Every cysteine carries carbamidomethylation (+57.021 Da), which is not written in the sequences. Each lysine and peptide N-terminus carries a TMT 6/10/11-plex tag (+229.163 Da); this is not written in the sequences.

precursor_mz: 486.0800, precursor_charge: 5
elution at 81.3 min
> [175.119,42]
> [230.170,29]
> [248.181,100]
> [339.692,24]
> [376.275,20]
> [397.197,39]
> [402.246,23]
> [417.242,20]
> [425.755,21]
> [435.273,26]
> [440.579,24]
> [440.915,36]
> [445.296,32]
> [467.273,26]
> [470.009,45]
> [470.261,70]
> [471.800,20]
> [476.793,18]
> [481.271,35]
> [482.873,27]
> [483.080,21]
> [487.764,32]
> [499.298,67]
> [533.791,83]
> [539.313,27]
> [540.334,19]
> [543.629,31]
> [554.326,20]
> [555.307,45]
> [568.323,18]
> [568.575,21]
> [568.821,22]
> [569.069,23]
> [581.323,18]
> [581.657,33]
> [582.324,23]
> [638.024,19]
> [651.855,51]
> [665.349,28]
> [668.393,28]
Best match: REGLLATHPRPGQERPGVAR
Reliability: 90%
Close rivals: n/a
Formula: C101[13C]4H177N36[15N]O29
Monoisotopic mass: 2425.3617 Da
Explained intensity: 46%
Backbone bonds with an ion: 9 of 19
Protein: Microtubule-associated protein 1S (MAP1S, Q66K74)
Labelled peaks: 175.12: y1, 402.25: y4, 499.30: y5, 533.79: y10++, 440.58: y12+++, 543.63: y15+++, 581.32: y16+++, 638.02: y18+++, 435.27: b6++, 554.33: b8++, 651.86: y12-NH3++, 555.31: b3-NH3, 668.39: b4-NH3, 476.79: b7-H2O++, 230.17: tag ion, 440.92: y12+++ M+1, 581.66: y16+++ M+1

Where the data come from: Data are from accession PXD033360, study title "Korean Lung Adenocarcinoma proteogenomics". Biological source: Homo sapiens. The sample: material: lung tissue; clinical group: never-smoker lung adenocarcinoma without EGFR or ALK alteration; extract: tryptic peptides, high-pH reversed-phase fraction, global proteome; fraction: 18. Protease for the digest: trypsin. Tandem mass spectra were obtained on Q Exactive by means of HCD fragmentation.